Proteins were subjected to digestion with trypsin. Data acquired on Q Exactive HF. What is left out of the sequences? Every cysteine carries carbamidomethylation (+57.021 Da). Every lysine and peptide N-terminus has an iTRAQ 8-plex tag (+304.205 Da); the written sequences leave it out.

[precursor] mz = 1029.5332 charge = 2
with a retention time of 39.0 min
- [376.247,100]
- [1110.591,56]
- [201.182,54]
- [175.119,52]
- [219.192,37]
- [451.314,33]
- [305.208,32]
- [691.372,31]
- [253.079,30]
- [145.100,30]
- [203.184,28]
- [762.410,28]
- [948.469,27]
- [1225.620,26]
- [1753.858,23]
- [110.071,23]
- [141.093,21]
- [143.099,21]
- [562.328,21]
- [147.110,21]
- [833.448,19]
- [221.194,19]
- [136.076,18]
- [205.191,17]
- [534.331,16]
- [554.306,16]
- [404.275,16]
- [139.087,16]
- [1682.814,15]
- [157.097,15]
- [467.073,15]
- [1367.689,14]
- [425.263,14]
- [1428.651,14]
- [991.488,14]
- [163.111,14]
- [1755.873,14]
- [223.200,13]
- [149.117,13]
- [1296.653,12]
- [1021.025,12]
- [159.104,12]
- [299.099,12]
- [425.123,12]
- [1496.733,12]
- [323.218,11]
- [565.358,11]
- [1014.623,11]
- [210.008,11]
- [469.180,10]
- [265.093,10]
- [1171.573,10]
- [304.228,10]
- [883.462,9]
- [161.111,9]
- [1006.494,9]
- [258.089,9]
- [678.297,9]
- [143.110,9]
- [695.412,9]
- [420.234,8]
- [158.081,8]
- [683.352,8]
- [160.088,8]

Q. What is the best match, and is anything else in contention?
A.
- AWEAAN[+0.9840]NITVEELHR | near certain

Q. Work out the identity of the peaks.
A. y1 +R at 175.119, y3 +LH at 425.263, y4 +E at 554.306, y5 +E at 683.352, y7 +TV at 883.462, y9 +NI at 1110.591, y10 +N[+0.9840] at 1225.620, y11 +A at 1296.653, y12 +A at 1367.689, y13 +E at 1496.733, y14 +W at 1682.814, b1 +A at 376.247, b2 +W at 562.328, b3 +E at 691.372, b4 +A at 762.410, b5 +A at 833.448, b6 +N[+0.9840] at 948.469, a2 at 534.331, precursor-NH3++ at 1021.025, imm(H) at 110.071

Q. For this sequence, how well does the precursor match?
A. Theory gives m/z 1029.5315; the error is then +1.6 ppm.

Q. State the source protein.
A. Septin (C7M84_019190, A0A3R7PEA4), residues 360 to 374.

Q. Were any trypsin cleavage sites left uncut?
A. None were missed.